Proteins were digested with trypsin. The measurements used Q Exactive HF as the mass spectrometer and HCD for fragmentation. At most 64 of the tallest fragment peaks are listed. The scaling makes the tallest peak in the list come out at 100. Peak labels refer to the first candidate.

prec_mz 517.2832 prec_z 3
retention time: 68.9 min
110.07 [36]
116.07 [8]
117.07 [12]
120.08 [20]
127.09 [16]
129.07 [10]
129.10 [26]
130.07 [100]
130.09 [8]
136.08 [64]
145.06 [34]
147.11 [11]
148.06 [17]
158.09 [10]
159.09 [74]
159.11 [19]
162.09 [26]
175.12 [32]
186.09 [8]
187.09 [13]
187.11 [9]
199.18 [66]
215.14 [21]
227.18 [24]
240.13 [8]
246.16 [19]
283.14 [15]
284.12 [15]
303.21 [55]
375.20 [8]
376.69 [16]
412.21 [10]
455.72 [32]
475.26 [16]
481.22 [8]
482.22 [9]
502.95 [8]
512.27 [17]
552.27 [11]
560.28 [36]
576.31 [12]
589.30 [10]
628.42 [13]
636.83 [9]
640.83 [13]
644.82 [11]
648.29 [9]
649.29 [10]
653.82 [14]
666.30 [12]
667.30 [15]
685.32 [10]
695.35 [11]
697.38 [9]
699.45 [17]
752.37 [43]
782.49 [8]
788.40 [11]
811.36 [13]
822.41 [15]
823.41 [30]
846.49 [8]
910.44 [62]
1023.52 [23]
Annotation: none
Best match: no peptide assigned